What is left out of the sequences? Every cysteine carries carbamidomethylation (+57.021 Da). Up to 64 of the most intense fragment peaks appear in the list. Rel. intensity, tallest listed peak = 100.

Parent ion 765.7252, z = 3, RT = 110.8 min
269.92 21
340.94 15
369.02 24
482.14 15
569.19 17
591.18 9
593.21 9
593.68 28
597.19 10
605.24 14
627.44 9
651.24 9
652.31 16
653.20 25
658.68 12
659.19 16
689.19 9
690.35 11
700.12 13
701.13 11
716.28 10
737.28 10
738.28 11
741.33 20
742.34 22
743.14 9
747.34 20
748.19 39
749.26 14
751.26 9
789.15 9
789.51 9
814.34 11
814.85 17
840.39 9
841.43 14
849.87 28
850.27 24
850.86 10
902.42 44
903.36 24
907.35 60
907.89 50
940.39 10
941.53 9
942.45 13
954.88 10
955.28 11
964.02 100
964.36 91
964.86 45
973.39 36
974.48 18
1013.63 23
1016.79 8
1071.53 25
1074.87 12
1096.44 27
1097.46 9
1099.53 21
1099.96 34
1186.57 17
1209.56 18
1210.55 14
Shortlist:
- PGDVIDADLAELIAGEFGHTVR 0.50
- PGDVIDADLAEIIAGEFGHTVR 0.50
Leucine and isoleucine cannot be told apart here.
Ion assignments, taking the likeliest candidate: b4 369.02 | b5 482.14 | y5 569.19 | b6 597.19 | b12++ or y17+++ 605.24 | y6 716.28 | y15++ 814.85 | y16++ 849.87 | y8 902.42 | y8 iso1 903.36 | y17++ 907.35 | y18++ 964.02 | y9 973.39 | y9 iso1 974.48 | y19++ 1013.63 | b11 1096.44 | b11 iso1 1097.46 | y21++ 1099.96 | b12 1209.56 | b12 iso1 1210.55

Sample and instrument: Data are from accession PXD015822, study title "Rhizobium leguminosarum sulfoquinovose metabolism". Sample: Rhizobium cf. leguminosarum. The sample: material: whole cell lysate; treatment: sulfoquinovose. Protein cleavage by trypsin. The mass spectrometer used was LTQ Orbitrap Elite, with CID as the fragmentation method. Fragment tolerance: 0.5 m/z.